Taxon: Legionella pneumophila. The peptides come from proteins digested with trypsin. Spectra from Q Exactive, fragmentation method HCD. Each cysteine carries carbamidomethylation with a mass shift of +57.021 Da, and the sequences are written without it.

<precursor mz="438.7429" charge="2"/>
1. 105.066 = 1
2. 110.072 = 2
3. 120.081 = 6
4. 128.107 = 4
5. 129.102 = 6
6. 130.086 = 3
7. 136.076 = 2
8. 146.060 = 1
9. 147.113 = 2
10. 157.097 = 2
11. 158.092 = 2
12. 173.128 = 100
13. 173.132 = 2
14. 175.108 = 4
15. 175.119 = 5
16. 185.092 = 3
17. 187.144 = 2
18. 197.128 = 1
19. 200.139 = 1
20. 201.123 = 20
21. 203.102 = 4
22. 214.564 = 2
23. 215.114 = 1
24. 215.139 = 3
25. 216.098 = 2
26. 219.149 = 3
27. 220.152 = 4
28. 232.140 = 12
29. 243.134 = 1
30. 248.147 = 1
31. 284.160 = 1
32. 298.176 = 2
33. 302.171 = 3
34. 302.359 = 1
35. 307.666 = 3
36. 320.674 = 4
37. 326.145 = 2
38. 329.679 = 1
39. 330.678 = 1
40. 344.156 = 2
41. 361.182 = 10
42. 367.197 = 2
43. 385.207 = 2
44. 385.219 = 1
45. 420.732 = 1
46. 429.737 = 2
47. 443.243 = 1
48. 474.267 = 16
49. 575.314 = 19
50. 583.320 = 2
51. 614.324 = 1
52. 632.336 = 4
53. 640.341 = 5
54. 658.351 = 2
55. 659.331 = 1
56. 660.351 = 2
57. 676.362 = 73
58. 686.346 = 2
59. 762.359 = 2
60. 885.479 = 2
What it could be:
  SITTIEGR	confident
Mods: none
Monoisotopic mass: 875.4712 Da
Explained intensity: 78%
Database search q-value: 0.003
Precursor neutral mass: 875.471 Da
Cleavage: one end was not made by the enzyme
Fragment annotation: 173.128 a2 | 676.362 y6 | 201.123 b2 | 575.314 y5 | 474.267 y4 | 232.140 y2 | 361.182 y3 | 175.119 y1 | 203.102 internal TT | 175.108 internal TT-CO | 185.092 internal TT-H2O | 302.171 b3 | 215.139 internal IT | 187.144 internal IT-CO | 658.351 y6-H2O | 429.737 precursor-H2O^2 | 385.207 b4-H2O | 344.156 y3-NH3 | 158.092 y1-NH3 | 284.160 b3-H2O | 243.134 internal IE | 215.114 y2-NH3 | 329.679 y6-H2O^2 | 197.128 internal IT-H2O | 659.331 y6-NH3